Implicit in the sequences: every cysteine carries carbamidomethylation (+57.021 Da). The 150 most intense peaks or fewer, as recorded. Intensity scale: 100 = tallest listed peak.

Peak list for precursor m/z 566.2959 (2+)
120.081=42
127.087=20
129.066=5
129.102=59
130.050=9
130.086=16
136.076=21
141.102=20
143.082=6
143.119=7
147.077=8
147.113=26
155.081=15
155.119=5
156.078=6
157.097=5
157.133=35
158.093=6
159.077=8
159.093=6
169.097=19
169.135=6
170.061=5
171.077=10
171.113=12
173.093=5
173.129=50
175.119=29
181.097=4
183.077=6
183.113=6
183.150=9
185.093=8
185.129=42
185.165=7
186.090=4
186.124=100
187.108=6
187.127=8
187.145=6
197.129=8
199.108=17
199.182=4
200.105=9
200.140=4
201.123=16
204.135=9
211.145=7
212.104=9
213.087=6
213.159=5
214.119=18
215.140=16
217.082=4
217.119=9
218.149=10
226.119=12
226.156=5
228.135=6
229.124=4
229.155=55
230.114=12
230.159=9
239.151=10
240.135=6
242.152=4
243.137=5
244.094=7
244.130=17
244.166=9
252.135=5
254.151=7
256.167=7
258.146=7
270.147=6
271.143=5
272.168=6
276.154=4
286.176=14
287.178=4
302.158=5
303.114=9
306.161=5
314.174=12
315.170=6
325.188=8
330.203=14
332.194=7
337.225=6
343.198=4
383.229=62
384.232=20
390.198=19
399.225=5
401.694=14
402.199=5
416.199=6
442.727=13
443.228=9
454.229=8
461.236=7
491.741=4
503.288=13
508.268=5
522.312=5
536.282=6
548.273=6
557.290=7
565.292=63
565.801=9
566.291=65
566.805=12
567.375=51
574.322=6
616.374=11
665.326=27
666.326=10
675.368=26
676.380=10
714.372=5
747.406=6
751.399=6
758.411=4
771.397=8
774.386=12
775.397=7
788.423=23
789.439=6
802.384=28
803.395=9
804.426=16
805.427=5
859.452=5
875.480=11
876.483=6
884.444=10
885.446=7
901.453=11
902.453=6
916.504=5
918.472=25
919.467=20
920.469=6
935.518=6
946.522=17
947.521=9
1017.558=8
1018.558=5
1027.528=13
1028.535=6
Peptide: NVNGMLLNEK - 0.99
Precursor error: +1.6 ppm; Intensity explained: 22%; Bond coverage: 8 of 9
Interpreted peaks: y1 at 147.113, y2 at 276.154, y3 at 390.198, y4 at 503.288, y5 at 616.374, y6 at 747.406, y7 at 804.426, y8 at 918.472, b2 at 214.119, y1-H2O at 129.102, y1-NH3 at 130.086, y2-H2O at 258.146, y8-NH3 at 901.453, a2 at 186.124, prec-H2O 2+ at 557.290, prec 2+ at 566.291, a2 isotope at 187.127, y7 isotope at 805.427, y8-NH3 isotope at 902.453
Probable co-eluting peptide: LAASITLEQGK [z=2] - b2 at 185.129, y2 at 204.135, b3 at 256.167, y3 at 332.194, b4 at 343.198, y4 at 461.236, y5 at 574.322, y6 at 675.368, y8 at 875.480, y9 at 946.522, y10 at 1017.558

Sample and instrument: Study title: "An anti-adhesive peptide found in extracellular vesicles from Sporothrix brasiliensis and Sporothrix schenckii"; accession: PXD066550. Taxon: Sporothrix sp. Digestion: trypsin. Run on Orbitrap Exploris 480, fragmented with HCD.